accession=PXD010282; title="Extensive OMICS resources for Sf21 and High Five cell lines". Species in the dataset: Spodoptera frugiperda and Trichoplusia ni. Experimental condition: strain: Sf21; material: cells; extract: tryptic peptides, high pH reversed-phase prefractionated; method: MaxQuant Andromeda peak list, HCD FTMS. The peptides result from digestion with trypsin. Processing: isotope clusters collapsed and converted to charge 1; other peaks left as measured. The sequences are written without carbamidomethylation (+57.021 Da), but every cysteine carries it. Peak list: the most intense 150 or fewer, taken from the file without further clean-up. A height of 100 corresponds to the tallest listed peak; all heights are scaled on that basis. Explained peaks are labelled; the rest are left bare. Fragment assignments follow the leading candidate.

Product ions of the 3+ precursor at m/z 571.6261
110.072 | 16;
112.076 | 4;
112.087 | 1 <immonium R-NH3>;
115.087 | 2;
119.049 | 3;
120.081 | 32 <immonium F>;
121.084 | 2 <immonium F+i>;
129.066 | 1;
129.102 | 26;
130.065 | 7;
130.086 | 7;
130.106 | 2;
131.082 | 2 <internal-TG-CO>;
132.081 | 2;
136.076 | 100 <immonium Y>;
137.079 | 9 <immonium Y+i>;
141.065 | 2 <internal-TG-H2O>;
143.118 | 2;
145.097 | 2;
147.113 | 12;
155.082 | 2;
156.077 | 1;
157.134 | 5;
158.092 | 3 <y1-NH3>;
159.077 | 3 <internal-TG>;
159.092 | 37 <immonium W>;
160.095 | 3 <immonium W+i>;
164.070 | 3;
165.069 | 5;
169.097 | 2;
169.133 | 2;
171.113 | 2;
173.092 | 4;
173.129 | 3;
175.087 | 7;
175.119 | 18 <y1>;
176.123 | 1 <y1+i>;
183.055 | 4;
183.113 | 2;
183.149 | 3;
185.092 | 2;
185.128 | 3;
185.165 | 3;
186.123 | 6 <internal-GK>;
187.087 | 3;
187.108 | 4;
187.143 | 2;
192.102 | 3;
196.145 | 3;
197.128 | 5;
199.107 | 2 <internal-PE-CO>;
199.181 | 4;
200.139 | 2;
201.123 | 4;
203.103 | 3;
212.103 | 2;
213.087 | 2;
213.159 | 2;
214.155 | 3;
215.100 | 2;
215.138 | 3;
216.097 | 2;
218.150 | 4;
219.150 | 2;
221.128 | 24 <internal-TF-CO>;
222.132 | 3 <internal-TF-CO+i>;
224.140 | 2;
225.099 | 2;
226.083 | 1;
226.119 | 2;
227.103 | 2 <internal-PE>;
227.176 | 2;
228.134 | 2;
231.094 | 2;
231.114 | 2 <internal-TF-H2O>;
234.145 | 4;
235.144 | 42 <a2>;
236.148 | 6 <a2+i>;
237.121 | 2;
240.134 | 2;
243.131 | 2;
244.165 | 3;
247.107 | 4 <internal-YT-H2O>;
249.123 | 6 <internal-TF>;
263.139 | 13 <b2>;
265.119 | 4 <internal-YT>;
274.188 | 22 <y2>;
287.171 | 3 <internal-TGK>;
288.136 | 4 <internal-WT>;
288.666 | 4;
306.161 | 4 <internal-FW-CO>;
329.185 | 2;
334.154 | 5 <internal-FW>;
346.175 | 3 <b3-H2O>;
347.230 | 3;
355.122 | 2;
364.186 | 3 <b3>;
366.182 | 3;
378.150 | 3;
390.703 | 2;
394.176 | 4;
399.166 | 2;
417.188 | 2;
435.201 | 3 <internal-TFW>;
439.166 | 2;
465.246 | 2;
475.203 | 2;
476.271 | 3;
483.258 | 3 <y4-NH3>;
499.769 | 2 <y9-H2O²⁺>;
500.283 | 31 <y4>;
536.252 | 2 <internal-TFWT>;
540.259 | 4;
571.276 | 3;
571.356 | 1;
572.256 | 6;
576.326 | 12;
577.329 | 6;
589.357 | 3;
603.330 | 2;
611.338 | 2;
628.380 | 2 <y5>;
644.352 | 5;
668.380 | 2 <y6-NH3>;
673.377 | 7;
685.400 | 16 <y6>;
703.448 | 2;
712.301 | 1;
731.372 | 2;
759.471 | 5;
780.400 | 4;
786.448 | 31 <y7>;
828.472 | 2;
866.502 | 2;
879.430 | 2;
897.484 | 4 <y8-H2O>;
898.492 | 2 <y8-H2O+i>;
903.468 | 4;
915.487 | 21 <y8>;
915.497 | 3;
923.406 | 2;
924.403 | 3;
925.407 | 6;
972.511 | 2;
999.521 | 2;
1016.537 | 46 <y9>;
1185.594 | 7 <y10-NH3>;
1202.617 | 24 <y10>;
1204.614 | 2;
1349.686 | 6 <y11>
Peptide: VYTFWTETGKPEVR
Chance of being right: 99%
Other contenders: nothing close
Matched intensity: 62%
Observed mass: 1711.856 Da